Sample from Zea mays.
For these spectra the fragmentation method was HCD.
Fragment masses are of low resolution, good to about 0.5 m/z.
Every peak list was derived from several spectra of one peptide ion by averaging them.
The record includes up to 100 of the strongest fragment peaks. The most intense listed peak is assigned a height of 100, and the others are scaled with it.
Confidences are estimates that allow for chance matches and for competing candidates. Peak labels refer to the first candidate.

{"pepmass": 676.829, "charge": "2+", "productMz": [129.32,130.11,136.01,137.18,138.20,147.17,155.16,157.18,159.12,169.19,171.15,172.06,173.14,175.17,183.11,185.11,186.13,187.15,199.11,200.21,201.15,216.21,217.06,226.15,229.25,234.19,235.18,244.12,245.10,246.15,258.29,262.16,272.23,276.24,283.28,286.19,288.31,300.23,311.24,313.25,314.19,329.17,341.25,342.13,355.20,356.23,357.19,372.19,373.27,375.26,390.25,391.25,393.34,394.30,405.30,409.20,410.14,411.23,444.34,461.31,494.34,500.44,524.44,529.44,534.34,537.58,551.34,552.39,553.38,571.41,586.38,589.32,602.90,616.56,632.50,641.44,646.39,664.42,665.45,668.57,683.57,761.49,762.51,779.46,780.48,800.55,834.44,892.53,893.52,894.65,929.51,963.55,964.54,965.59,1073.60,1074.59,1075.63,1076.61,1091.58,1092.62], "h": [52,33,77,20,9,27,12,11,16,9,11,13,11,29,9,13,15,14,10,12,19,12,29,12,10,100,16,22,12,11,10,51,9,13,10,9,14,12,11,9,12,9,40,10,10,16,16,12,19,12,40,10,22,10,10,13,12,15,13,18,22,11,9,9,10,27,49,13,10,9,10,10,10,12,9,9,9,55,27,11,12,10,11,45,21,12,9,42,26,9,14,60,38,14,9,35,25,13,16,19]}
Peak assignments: y1 +K at 147.17, y3 +MD at 393.34, y4 +T at 494.34, y5 +G at 551.34, y6 +L at 664.42, y7 +D at 779.46, y8 +L at 892.53, y9 +A at 963.55, b3 +NFQ at 390.25, b4 +A at 461.31, y3-H2O at 375.26, y5-NH3 at 534.34, y6-H2O at 646.39, b3-H2O at 372.19, b3-NH3 at 373.27, b4-NH3 at 444.34, a2 at 234.19, b2-H2O or y2-H2O at 244.12, b2 or y2 at 262.16, b10-H2O or y10-H2O at 1073.60, b10-NH3 or y10-NH3 at 1074.59, y10 or b10 at 1091.58, b3 isotope at 391.25, y5 isotope at 552.39, y6 isotope at 665.45, y7 isotope at 780.48, y8 isotope at 893.52, y9 isotope at 964.54
Match: NFQALDLGTMDK, very strong, 99%
PTMs: none
Matched intensity: 44%
Order not fixed by the main ion series: N1-Q3, M10-D11